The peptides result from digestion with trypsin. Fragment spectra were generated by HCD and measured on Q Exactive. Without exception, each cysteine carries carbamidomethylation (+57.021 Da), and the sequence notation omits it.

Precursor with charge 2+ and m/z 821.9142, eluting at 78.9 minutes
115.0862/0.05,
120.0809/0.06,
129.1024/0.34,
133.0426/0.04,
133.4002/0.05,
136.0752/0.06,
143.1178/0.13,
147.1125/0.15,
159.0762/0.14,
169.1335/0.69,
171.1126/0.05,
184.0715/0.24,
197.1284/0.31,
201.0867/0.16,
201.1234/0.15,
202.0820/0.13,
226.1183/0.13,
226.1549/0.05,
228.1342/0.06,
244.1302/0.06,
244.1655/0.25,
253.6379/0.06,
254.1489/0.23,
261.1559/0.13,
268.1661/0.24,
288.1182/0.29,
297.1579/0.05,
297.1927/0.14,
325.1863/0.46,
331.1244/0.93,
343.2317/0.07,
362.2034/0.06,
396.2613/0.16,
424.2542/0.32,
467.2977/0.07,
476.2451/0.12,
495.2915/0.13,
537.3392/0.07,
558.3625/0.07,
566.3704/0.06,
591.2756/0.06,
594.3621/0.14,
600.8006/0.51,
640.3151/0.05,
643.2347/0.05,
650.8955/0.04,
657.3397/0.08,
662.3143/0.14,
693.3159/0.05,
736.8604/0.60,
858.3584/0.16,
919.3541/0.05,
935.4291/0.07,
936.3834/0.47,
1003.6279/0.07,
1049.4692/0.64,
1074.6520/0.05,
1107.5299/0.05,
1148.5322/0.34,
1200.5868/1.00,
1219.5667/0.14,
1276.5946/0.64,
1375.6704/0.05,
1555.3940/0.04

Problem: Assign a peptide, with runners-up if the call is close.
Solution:
* GLPVGAVINCADNTGGK	near certain, 99%

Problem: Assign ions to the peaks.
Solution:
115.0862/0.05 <?>,
120.0809/0.06 <?>,
129.1024/0.34 <y1-H2O>,
133.0426/0.04 <C(cam) immonium>,
133.4002/0.05 <?>,
136.0752/0.06 <?>,
143.1178/0.13 <a2>,
147.1125/0.15 <y1>,
159.0762/0.14 <?>,
169.1335/0.69 <?>,
171.1126/0.05 <b2>,
184.0715/0.24 <?>,
197.1284/0.31 <?>,
201.0867/0.16 <?>,
201.1234/0.15 <?>,
202.0820/0.13 <?>,
226.1183/0.13 <?>,
226.1549/0.05 <?>,
228.1342/0.06 <int(VGA)>,
244.1302/0.06 <y3-NH3>,
244.1655/0.25 <?>,
253.6379/0.06 <?>,
254.1489/0.23 <int(PVG)>,
261.1559/0.13 <y3>,
268.1661/0.24 <b3>,
288.1182/0.29 <?>,
297.1579/0.05 <?>,
297.1927/0.14 <?>,
325.1863/0.46 <int(PVGA)>,
331.1244/0.93 <int(DNT)>,
343.2317/0.07 <?>,
362.2034/0.06 <y4>,
396.2613/0.16 <a5>,
424.2542/0.32 <b5>,
467.2977/0.07 <a6>,
476.2451/0.12 <y5>,
495.2915/0.13 <b6>,
537.3392/0.07 <int(PVGAVI)>,
558.3625/0.07 <?>,
566.3704/0.06 <?>,
591.2756/0.06 <y6>,
594.3621/0.14 <b7>,
600.8006/0.51 <?>,
640.3151/0.05 <?>,
643.2347/0.05 <?>,
650.8955/0.04 <?>,
657.3397/0.08 <?>,
662.3143/0.14 <y7>,
693.3159/0.05 <?>,
736.8604/0.60 <y15++>,
858.3584/0.16 <?>,
919.3541/0.05 <y9-NH3>,
935.4291/0.07 <?>,
936.3834/0.47 <y9>,
1003.6279/0.07 <?>,
1049.4692/0.64 <y10>,
1074.6520/0.05 <?>,
1107.5299/0.05 <?>,
1148.5322/0.34 <y11>,
1200.5868/1.00 <?>,
1219.5667/0.14 <y12>,
1276.5946/0.64 <y13>,
1375.6704/0.05 <y14>,
1555.3940/0.04 <?>

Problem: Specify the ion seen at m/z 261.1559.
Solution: m/z 261.1559 = y3; the last 3 residues (GGK), charge 1+.